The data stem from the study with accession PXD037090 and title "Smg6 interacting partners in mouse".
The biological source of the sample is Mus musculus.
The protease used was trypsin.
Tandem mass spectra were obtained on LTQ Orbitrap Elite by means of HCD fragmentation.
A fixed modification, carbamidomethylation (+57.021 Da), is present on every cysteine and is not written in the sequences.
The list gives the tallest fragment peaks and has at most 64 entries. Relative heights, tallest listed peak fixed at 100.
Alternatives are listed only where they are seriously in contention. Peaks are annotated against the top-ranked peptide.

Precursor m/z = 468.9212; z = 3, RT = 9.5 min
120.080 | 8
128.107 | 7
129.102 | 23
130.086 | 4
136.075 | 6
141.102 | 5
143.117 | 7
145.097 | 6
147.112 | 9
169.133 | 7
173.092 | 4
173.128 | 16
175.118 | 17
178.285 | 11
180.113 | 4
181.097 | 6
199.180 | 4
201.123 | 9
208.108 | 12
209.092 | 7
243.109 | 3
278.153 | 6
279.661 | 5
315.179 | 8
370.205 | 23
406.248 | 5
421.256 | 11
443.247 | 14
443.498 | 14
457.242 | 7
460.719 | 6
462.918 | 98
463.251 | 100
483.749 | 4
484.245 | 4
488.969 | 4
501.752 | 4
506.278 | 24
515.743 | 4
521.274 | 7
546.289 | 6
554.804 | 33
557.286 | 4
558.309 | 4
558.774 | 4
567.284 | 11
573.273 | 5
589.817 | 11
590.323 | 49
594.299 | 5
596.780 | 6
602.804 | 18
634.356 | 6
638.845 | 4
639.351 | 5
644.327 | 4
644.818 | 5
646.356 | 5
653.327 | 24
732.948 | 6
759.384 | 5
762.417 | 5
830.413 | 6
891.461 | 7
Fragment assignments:
175.118 → y1
421.256 → y3
558.309 → y4
279.661 → y4++
315.179 → y5++
506.278 → y8++
554.804 → y9++
370.205 → y9+++
590.323 → y10++
638.845 → y11++
546.289 → y9-NH3++
208.108 → b2-H2O
209.092 → b2-NH3
759.384 → b7-NH3
830.413 → b8-NH3
483.749 → b9-H2O++
484.245 → b9-NH3++
557.286 → b10-H2O++
462.918 → p-H2O+++
463.251 → p-NH3+++
120.080 → immonium F
639.351 → y11++ M+1
Hits:
  QPAPPREAHFVR (confidence 99%)
Elemental formula: C63H97N21O16; Calculated mass: 1403.7422 Da; Intensity explained: 57%; Bond coverage: 8 of 11; Protein match: Large ribosomal subunit protein eL21 (Rpl21, O09167); Position in protein: 131-142; Taxon: Mus musculus; Precursor neutral mass: 1403.742 Da; Stretches of unproven order: P5-E7, F10-V11